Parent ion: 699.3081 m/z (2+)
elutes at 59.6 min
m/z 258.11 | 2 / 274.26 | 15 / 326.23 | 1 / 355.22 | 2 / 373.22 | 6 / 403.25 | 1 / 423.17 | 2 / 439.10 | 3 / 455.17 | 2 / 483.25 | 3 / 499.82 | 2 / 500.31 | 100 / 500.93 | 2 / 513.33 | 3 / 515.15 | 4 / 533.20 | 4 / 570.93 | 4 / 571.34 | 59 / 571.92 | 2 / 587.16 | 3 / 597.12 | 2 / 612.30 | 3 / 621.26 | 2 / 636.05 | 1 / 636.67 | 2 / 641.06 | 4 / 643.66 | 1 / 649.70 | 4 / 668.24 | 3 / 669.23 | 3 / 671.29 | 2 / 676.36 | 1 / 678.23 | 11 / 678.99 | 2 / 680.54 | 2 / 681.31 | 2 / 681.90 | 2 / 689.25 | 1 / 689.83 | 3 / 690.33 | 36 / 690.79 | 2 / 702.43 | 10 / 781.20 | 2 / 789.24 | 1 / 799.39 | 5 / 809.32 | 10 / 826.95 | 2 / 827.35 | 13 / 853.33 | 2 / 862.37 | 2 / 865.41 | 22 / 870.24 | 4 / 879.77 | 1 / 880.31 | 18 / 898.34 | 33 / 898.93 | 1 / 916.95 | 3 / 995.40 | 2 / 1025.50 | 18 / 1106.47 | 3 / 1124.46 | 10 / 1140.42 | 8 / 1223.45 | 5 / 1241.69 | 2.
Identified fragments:
y2 274.26
y3 403.25
y4 500.31
y5 571.34
y6 702.43
y7 865.41
y8 1025.50
y8++ 513.33
y9 1140.42
y9++ 570.93
y10 1241.69
y10++ 621.26
y11++ 649.70
b4 373.22
b5 533.20
b7 827.35
b8 898.34
b9 995.40
b10 1124.46
y4-NH3 483.25
b5-H2O 515.15
b6-H2O 678.23
b7-H2O 809.32
b8-H2O 880.31
b10-H2O 1106.47
a6 668.24
a7 799.39
precursor-H2O++ 690.33
Peptide candidates:
  VGTDC[Carbamidomethyl]YMAPEVR [99%]
Mods: carbamidomethylation on C5
Calculated mass: 1396.6115 Da
Error: -7.1 ppm
Bonds covered: 10 of 11
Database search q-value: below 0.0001
Neutral mass: 1396.602 Da
Residues the ladder does not order: V11-R12

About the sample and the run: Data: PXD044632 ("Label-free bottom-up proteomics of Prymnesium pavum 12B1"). The sample analysed here came from Prymnesium parvum. Peptides were generated by digestion with trypsin. Instrument: Orbitrap Fusion (fragmentation by CID). Fragment tolerance: 0.5 m/z.